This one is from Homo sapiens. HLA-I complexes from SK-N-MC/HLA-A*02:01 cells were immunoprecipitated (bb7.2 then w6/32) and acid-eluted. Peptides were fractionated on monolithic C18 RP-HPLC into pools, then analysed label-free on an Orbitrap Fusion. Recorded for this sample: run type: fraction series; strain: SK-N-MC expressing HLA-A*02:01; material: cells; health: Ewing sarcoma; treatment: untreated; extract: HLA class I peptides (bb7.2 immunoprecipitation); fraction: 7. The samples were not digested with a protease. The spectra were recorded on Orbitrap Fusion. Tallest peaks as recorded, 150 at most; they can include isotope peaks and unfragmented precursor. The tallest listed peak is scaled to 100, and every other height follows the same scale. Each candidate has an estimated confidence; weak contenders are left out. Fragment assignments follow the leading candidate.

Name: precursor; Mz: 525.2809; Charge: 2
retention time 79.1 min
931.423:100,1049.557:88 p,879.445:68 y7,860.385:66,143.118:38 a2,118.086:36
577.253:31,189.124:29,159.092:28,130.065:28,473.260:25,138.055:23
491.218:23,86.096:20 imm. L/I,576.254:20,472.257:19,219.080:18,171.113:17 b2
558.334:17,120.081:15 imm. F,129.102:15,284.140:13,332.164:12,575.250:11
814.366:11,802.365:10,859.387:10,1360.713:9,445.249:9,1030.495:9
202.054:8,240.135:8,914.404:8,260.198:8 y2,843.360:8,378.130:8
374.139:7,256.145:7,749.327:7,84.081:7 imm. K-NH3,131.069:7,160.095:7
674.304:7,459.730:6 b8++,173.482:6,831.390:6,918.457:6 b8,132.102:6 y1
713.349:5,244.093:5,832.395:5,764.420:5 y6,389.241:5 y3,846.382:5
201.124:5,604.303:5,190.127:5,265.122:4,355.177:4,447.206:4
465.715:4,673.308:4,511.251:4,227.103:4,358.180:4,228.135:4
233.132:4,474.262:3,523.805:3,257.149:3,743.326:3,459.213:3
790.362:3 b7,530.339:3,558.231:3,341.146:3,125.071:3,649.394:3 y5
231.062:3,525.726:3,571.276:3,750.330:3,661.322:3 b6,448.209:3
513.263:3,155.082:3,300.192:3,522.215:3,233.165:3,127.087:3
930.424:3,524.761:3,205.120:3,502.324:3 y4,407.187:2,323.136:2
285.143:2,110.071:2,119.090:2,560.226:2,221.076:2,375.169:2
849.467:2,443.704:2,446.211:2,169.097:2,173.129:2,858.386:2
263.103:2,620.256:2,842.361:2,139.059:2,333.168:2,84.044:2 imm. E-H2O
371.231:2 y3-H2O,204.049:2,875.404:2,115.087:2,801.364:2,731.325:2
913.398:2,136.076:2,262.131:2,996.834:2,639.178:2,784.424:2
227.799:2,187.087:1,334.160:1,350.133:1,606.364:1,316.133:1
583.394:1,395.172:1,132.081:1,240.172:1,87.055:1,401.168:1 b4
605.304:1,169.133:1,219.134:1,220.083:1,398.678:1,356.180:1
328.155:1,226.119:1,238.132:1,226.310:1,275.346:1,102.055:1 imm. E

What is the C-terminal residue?
L/I (leucine or isoleucine).

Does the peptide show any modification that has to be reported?
Negative.

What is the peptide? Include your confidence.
{"AVDDFIEKL": 0.99}
Further peaks fit a co-eluting peptide: AM(ox)LNEPWAV (2+), giving 118.086 (y1); 189.124 (y2); 219.080 (b2); 332.164 (b3); 472.257 (y4); 575.250 (b5); 858.386 (b7)